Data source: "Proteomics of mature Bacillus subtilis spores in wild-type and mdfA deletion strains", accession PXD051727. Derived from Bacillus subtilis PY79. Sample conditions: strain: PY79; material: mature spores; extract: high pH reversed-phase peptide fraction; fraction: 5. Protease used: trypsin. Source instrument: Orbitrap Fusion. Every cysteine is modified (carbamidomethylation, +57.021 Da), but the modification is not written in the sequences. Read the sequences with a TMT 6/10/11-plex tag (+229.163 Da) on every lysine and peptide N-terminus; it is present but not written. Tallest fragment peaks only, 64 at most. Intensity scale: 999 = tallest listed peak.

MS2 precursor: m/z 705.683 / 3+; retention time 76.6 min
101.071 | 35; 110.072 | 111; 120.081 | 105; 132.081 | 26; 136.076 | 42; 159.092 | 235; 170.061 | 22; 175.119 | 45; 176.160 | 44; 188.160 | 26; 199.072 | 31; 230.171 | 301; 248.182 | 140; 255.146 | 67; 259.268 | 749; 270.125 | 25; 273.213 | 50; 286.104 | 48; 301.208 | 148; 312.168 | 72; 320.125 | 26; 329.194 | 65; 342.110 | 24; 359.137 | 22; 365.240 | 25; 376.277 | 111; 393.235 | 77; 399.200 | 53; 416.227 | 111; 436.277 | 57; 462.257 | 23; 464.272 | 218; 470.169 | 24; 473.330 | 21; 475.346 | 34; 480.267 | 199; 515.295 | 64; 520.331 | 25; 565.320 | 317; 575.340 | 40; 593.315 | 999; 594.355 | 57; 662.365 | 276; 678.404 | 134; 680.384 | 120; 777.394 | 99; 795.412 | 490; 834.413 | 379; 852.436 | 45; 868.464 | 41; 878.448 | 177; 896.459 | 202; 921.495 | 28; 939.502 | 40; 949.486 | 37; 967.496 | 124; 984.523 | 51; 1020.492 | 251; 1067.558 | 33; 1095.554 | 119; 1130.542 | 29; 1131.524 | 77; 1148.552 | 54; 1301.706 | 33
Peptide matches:
1. YSISDTAQWGDFVSGPR 99%
Calculated mass: 2114.0272 Da; Explained intensity: 54%; Backbone bonds with an ion: 14 of 16; Protein: Ketol-acid reductoisomerase (NADP(+)) (ilvC, P37253); Taxon: Bacillus subtilis
Annotation: 101.071 Imm-Q, 120.081 Imm-F, 136.076 Imm-Y, 159.092 Imm-W, 175.119 y1, 230.171 whole tag, 255.146 y2-17, 312.168 y3-17, 320.125 internal GDF, 329.194 y3, 359.137 internal WGD, 365.240 a1, 393.235 b1, 399.200 y4-17, 416.227 y4, 462.257 b2-18, 480.267 b2, 515.295 y5, 575.340 b3-18, 662.365 y6, 680.384 b4, 777.394 y7, 795.412 b5, 834.413 y8, 868.464 a6, 878.448 b6-18, 896.459 b6, 939.502 a7, 949.486 b7-18, 967.496 b7, 1020.492 y9, 1067.558 a8, 1095.554 b8, 1130.542 y10-18, 1131.524 y10-17, 1148.552 y10